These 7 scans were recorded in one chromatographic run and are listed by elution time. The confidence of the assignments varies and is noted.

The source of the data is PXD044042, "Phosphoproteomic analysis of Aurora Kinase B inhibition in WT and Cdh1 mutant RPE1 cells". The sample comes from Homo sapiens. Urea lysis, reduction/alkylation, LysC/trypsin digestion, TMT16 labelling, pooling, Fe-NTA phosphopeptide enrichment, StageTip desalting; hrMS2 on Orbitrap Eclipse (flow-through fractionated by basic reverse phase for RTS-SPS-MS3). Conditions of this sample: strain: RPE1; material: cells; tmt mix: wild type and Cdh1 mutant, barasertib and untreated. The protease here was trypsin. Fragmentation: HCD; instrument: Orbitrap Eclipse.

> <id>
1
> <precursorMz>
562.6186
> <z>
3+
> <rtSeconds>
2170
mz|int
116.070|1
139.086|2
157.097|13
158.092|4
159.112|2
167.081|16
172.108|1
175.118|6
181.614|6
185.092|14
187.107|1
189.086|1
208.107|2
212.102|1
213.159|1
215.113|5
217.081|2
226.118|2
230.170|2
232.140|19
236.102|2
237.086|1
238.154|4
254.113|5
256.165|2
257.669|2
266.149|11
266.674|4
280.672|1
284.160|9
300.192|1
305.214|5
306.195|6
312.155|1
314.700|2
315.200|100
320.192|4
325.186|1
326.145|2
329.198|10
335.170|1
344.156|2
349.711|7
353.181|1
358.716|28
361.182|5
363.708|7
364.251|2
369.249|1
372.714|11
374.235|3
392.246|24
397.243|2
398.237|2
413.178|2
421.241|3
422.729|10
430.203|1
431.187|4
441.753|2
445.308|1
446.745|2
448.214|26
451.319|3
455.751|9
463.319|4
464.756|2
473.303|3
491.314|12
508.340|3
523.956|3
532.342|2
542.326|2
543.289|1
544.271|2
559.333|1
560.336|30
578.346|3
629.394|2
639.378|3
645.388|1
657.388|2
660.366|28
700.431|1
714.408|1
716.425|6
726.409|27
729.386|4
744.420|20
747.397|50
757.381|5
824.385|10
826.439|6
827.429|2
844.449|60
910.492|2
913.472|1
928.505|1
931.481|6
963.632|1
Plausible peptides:
  (tmtpro)-SVS(ph)PSPSVLSEGR [high, 98%]
Mods: a TMTpro tag on the N-terminus and phosphorylation on S3 | Formula: C62[13C]7H118N17[15N]2O27P | Calculated monoisotopic mass: 1684.8358 Da | Bonds covered: 10 of 12 | Source protein: Calcium-dependent secretion activator 2 (CADPS2, Q86UW7)
Annotated peaks: [(157.097, "internal-PS-CO"), (158.092, "y1-NH3"), (159.112, "internal-SV-CO"), (167.081, "internal-PS-H2O"), (175.118, "y1"), (185.092, "internal-PS"), (187.107, "internal-SV"), (189.086, "internal-SE-CO"), (213.159, "internal-VL"), (215.113, "y2-NH3"), (217.081, "internal-SE"), (232.140, "y2"), (266.149, "internal-PSV-H2O"), (284.160, "internal-PSV"), (300.192, "internal-SVL"), (305.214, "cleaved tag"), (344.156, "y3-NH3"), (361.182, "y3"), (364.251, "a1"), (392.246, "b1"), (397.243, "internal-PSVL"), (422.729, "y8++"), (430.203, "y4-H2O"), (431.187, "y4-NH3"), (448.214, "y4"), (463.319, "a2"), (473.303, "b2-H2O"), (491.314, "b2"), (543.289, "y5-H2O"), (544.271, "y5-NH3"), (560.336, "b3-H3PO4"), (657.388, "b4-H3PO4"), (660.366, "y6"), (729.386, "y7-H2O"), (744.420, "b5-H3PO4"), (747.397, "y7"), (824.385, "b5-H2O"), (826.439, "y8-H2O"), (827.429, "y8-NH3"), (844.449, "y8"), (913.472, "y9-H2O"), (928.505, "b7-H3PO4"), (931.481, "y9")]

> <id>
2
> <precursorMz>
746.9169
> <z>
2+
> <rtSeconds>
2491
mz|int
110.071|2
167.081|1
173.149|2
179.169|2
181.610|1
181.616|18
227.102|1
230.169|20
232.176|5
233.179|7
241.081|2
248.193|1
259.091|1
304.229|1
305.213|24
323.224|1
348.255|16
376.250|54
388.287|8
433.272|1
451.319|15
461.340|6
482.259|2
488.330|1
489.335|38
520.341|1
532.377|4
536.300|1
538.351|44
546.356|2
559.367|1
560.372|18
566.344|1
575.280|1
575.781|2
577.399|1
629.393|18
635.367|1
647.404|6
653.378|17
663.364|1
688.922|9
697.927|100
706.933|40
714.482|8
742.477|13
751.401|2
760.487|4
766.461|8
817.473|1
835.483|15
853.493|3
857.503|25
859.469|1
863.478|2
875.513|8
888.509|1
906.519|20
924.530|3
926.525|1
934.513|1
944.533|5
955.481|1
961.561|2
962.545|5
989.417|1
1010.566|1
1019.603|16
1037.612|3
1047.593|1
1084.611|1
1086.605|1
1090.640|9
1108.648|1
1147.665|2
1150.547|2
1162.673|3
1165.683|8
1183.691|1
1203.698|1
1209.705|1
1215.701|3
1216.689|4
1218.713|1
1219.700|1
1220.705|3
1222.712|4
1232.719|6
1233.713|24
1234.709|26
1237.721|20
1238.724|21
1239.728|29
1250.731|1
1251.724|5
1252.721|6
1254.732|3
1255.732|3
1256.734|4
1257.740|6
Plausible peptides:
  (tmtpro)-ALAS(ph)IDSK(tmtpro) [high, 99%]
Mods: a TMTpro tag on the N-terminus, phosphorylation on S4 and a TMTpro tag on K8 | Formula: C50[13C]14H112N11[15N]4O22P | Calculated monoisotopic mass: 1491.8195 Da | Bonds covered: 7 of 7 | Source protein: Vinculin (VCL, P18206)
Annotated peaks: [(305.213, "cleaved tag"), (348.255, "a1"), (376.250, "b1"), (451.319, "y1"), (461.340, "a2"), (489.335, "b2"), (520.341, "y2-H2O"), (532.377, "a3"), (538.351, "y2"), (560.372, "b3"), (629.393, "b4-H3PO4"), (635.367, "y3-H2O"), (653.378, "y3"), (697.927, "parent-H3PO4++"), (742.477, "b5-H3PO4"), (766.461, "y4"), (835.483, "y5-H3PO4"), (857.503, "b6-H3PO4"), (906.519, "y6-H3PO4"), (944.533, "b7-H3PO4"), (955.481, "b6"), (1019.603, "y7-H3PO4")]

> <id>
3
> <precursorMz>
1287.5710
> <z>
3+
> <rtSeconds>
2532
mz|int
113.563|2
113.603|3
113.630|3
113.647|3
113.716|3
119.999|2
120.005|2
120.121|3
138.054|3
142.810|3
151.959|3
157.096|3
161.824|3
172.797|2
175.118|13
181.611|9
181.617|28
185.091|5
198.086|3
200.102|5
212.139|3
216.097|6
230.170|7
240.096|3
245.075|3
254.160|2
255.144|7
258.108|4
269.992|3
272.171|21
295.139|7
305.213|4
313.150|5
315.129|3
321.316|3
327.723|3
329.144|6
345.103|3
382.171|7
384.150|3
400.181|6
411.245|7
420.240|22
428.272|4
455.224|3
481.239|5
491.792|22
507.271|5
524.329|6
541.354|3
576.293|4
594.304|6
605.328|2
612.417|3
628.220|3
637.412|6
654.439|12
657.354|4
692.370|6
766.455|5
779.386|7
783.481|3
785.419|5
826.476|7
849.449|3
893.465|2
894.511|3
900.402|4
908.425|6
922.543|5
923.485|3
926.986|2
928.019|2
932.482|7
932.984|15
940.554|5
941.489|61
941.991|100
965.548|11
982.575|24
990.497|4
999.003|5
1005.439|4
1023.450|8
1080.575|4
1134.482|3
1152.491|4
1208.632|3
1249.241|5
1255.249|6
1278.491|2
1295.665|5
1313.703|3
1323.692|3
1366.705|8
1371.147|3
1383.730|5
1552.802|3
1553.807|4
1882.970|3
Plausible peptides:
  (tmtpro)-DSSGQEDET(ph)QSSNDDPSQSVASQDAQEIIRPR [very low, 35%]
  (tmtpro)-DSSGQEDETQS(ph)SNDDPSQSVASQDAQEIIRPR [very low, 30%]
  (tmtpro)-DSSGQEDETQSS(ph)NDDPSQSVASQDAQEIIRPR [very low, 30%]
The site of the modification is ambiguous.
Source protein: Mesoderm induction early response protein 1 (MIER1, Q8N108)
Annotated peaks, assuming the first: [(157.096, "internal-PS-CO"), (175.118, "y1"), (185.091, "internal-PS"), (198.086, "internal-QS-H2O"), (200.102, "internal-AQ"), (216.097, "internal-QS"), (240.096, "internal-QE-H2O"), (245.075, "internal-ED"), (254.160, "y2-H2O"), (255.144, "y2-NH3"), (258.108, "internal-QE"), (272.171, "y2"), (295.139, "internal-PSQ-H2O"), (305.213, "cleaved tag"), (313.150, "internal-PSQ"), (315.129, "internal-GQE"), (327.723, "y5++"), (329.144, "internal-AQE"), (345.103, "internal-NDD"), (400.181, "internal-PSQS"), (411.245, "y3-NH3"), (420.240, "b1"), (428.272, "y3"), (491.792, "y8++"), (507.271, "b2"), (524.329, "y4-NH3"), (541.354, "y4"), (576.293, "b3-H2O"), (594.304, "b3"), (637.412, "y5-NH3"), (654.439, "y5"), (692.370, "y12++"), (766.455, "y6-NH3"), (779.386, "b5"), (783.481, "y6"), (785.419, "y14++"), (849.449, "y15++"), (894.511, "y7-NH3"), (908.425, "b6"), (932.482, "y17-H2O++"), (932.984, "y17-NH3++"), (941.489, "y17++"), (941.991, "y17++ M+1"), (965.548, "y8-NH3"), (982.575, "y8"), (990.497, "y18-NH3++"), (999.003, "y18++"), (1005.439, "b7-H2O"), (1023.450, "b7"), (1080.575, "y9-NH3"), (1134.482, "b8-H2O"), (1152.491, "b8"), (1208.632, "y10-NH3"), (1295.665, "y11-NH3"), (1366.705, "y12-NH3"), (1383.730, "y12"), (1552.802, "y14-NH3"), (1553.807, "y14-NH3 M+1")]

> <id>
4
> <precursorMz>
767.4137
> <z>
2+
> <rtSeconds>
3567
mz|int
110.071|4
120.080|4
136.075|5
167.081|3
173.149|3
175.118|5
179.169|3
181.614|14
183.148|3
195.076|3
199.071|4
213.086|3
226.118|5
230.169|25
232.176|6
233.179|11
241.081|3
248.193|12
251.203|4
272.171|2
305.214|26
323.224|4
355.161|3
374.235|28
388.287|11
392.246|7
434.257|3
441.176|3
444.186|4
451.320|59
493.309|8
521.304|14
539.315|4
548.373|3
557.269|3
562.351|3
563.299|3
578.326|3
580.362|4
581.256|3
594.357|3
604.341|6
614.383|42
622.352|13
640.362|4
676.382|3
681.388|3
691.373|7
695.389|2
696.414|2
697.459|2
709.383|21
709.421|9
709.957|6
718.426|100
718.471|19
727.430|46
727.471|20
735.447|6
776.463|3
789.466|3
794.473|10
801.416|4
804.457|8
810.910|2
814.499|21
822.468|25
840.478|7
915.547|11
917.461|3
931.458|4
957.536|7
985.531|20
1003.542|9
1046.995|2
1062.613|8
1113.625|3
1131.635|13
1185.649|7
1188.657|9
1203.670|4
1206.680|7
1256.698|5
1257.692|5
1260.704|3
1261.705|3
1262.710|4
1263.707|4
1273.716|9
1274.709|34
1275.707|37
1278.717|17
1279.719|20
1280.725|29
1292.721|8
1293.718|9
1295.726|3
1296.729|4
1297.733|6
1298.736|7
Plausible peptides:
  (tmtpro)-S(ph)FTSLYK(tmtpro) [fairly high, 90%]
  (tmtpro)-SFT(ph)SLYK(tmtpro) [very low, 5%]
The site of the modification is ambiguous.
Mods: a TMTpro tag on the N-terminus, phosphorylation on S1 and a TMTpro tag on K7 | Formula: C56[13C]14H111N10[15N]4O21P | Calculated monoisotopic mass: 1532.8137 Da | Bonds covered: 6 of 6 | Source protein: Centrosomal protein of 170 kDa (CEP170, Q5SW79)
Annotated peaks, assuming the first: [(120.080, "immonium F"), (136.075, "immonium Y"), (305.214, "cleaved tag"), (451.320, "y1"), (521.304, "b2-H3PO4"), (614.383, "y2"), (622.352, "b3-H3PO4"), (709.383, "b4-H3PO4"), (718.426, "parent-H3PO4++"), (727.471, "y3"), (814.499, "y4"), (822.468, "b5-H3PO4"), (915.547, "y5"), (985.531, "b6-H3PO4"), (1062.613, "y6")]

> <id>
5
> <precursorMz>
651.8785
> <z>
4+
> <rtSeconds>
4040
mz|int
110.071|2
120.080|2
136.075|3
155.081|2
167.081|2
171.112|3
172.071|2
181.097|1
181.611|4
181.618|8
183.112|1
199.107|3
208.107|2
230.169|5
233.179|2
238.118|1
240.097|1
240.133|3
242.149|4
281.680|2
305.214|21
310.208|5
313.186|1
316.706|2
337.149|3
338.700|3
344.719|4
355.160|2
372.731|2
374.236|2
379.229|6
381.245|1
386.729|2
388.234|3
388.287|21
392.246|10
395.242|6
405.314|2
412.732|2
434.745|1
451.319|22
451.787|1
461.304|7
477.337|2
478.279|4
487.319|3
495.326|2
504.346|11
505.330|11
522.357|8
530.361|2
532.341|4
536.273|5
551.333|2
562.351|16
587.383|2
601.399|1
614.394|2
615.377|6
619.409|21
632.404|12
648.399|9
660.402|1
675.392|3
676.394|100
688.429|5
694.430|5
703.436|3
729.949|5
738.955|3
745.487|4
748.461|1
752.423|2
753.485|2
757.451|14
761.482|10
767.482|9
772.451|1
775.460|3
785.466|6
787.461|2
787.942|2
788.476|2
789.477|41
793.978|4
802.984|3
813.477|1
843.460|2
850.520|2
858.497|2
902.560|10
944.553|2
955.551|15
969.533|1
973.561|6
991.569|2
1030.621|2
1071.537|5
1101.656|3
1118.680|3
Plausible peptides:
  (tmtpro)-SLGNILQAK(tmtpro)PTSS(ph)PAK(tmtpro) [high, 98%]
Mods: a TMTpro tag on the N-terminus, a TMTpro tag on K9, phosphorylation on S13 and a TMTpro tag on K16 | Formula: C94[13C]21H198N23[15N]6O35P | Calculated monoisotopic mass: 2603.4869 Da | Bonds covered: 12 of 15 | Source protein: Treacle protein (TCOF1, Q13428)
Annotated peaks: [(171.112, "internal-LG"), (172.071, "internal-GN"), (181.097, "internal-PT-H2O"), (199.107, "internal-PT"), (242.149, "internal-LQ"), (305.214, "cleaved tag"), (310.208, "y3++"), (313.186, "internal-LQA"), (344.719, "y4-H3PO4++"), (388.234, "y5-H3PO4++"), (392.246, "b1"), (451.319, "y1"), (477.337, "a2"), (487.319, "b2-H2O"), (504.346, "y2-H2O"), (505.330, "b2"), (522.357, "y2"), (530.361, "internal-K(tmtpro)P"), (536.273, "y7++"), (562.351, "b3"), (601.399, "y3-H2O"), (619.409, "y3"), (632.404, "internal-QAK(tmtpro)"), (648.399, "a4"), (676.394, "b4"), (688.429, "y4-H3PO4"), (703.436, "y8-H3PO4++"), (738.955, "y9-H3PO4++"), (745.487, "internal-LQAK(tmtpro)"), (752.423, "y8++"), (761.482, "a5"), (767.482, "b9++"), (772.451, "b5-NH3"), (775.460, "y5-H3PO4"), (787.942, "y9++"), (789.477, "b5"), (802.984, "y10-H3PO4++"), (843.460, "y10-NH3++"), (902.560, "b6"), (944.553, "b13-H3PO4++"), (973.561, "y7-H3PO4"), (1030.621, "b7"), (1071.537, "y7"), (1101.656, "b8")]

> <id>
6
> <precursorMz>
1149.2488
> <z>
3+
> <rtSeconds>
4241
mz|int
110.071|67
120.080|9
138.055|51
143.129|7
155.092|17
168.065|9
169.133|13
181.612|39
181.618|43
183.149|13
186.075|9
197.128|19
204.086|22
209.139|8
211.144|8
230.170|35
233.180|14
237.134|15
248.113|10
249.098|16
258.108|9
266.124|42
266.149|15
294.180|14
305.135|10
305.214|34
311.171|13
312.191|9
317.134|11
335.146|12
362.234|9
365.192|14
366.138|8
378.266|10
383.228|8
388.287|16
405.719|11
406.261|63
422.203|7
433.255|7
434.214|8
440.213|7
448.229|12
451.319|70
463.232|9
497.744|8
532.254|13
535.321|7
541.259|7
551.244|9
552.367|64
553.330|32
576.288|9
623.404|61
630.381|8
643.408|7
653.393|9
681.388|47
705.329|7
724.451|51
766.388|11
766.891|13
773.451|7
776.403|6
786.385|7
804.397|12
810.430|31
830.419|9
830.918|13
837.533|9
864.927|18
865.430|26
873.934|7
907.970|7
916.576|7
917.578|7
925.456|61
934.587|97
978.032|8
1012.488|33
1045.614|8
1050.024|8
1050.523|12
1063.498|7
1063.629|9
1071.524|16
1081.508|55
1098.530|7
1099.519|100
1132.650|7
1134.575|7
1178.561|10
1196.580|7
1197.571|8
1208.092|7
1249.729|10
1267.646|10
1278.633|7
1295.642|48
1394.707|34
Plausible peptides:
  (tmtpro)-TFQEDSSPVVHQS(ph)LQEVSEPLTATK(tmtpro) [fairly high, 95%]
  (tmtpro)-TFQEDSSPVVHQSLQEVS(ph)EPLTATK(tmtpro) [very low, 5%]
The site of the modification is ambiguous.
Mods: a TMTpro tag on the N-terminus, phosphorylation on S13 and a TMTpro tag on K25 | Formula: C135[13C]14H240N33[15N]4O53P | Calculated monoisotopic mass: 3444.7311 Da | Bonds covered: 20 of 24 | Source protein: Tyrosine-protein phosphatase non-receptor type 14 (PTPN14, Q15678)
Annotated peaks, assuming the first: [(110.071, "immonium H"), (120.080, "immonium F"), (169.133, "internal-PV-CO"), (183.149, "internal-PL-CO"), (197.128, "internal-PV"), (209.139, "internal-VH-CO"), (211.144, "internal-PL"), (237.134, "internal-VH"), (258.108, "internal-QE"), (266.124, "internal-HQ"), (294.180, "internal-PLT-H2O"), (305.214, "cleaved tag"), (312.191, "internal-PLT"), (365.192, "internal-VHQ"), (378.266, "a1"), (383.228, "internal-SPVV"), (406.261, "b1"), (433.255, "internal-PVVH"), (451.319, "y1"), (535.321, "b2-H2O"), (552.367, "y2"), (553.330, "b2"), (623.404, "y3"), (653.393, "a3"), (681.388, "b3"), (724.451, "y4"), (766.388, "b11++"), (766.891, "b11++ M+1"), (810.430, "b4"), (830.419, "b12++"), (830.918, "b12++ M+1"), (837.533, "y5"), (864.927, "b13-H3PO4++"), (865.430, "b13-H3PO4++ M+1"), (916.576, "y6-H2O"), (917.578, "y6-H2O M+1"), (925.456, "b5"), (934.587, "y6"), (1012.488, "b6"), (1045.614, "y7-H2O"), (1050.024, "b16-H3PO4++"), (1050.523, "b16-H3PO4++ M+1"), (1063.629, "y7"), (1071.524, "a7"), (1081.508, "b7-H2O"), (1099.519, "b7"), (1132.650, "y8-H2O"), (1178.561, "b8-H2O"), (1196.580, "b8"), (1249.729, "y9"), (1267.646, "a9"), (1295.642, "b9"), (1394.707, "b10")]

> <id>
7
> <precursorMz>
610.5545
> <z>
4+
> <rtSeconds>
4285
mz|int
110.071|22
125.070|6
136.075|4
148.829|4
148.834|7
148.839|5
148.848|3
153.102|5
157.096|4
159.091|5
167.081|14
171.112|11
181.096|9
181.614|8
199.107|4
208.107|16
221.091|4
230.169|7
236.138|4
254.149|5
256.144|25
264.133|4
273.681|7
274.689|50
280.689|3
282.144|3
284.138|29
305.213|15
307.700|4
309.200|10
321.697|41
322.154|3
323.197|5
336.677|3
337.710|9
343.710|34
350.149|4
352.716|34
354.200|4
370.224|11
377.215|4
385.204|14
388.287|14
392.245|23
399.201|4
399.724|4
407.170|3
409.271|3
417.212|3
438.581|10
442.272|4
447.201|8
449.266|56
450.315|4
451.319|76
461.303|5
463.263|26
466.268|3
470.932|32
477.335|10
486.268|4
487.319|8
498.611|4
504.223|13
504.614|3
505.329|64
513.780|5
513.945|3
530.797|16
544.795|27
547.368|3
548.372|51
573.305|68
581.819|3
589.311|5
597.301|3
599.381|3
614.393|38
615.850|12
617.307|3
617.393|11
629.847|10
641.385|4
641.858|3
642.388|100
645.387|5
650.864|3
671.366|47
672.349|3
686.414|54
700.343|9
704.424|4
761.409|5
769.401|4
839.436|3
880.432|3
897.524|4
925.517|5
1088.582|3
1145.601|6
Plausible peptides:
  (tmtpro)-SLHPWYGIT(ph)PTSS(ph)PK(tmtpro) [fairly high, 95%]
Mods: a TMTpro tag on the N-terminus, phosphorylation on T9, phosphorylation on S13 and a TMTpro tag on K15 | Formula: C94[13C]14H167N21[15N]4O34P2 | Calculated monoisotopic mass: 2438.1934 Da | Bonds covered: 10 of 14 | Source protein: MICAL-like protein 1 (MICALL1, Q8N3F8)
Annotated peaks: [(110.071, "immonium H"), (136.075, "immonium Y"), (159.091, "immonium W"), (171.112, "internal-GI"), (181.096, "internal-PT-H2O"), (199.107, "internal-PT"), (221.091, "internal-YG"), (256.144, "internal-PW-CO"), (274.689, "y2++"), (284.138, "internal-PW"), (305.213, "cleaved tag"), (309.200, "y3-H3PO4++"), (321.697, "b3++"), (322.154, "internal-WY-CO"), (350.149, "internal-WY"), (352.716, "y4-H3PO4++"), (370.224, "b4++"), (392.245, "b1"), (407.170, "internal-WYG"), (447.201, "internal-PWY"), (451.319, "y1"), (463.263, "b5++"), (477.335, "a2"), (487.319, "b2-H2O"), (504.223, "internal-PWYG"), (505.329, "b2"), (544.795, "b6++"), (548.372, "y2"), (573.305, "b7++"), (614.393, "a3"), (617.307, "internal-PWYGI"), (617.393, "y3-H3PO4"), (629.847, "b8++"), (642.388, "b3"), (671.366, "b9-H3PO4++"), (704.424, "y4-H3PO4"), (897.524, "a5"), (925.517, "b5"), (1088.582, "b6"), (1145.601, "b7")]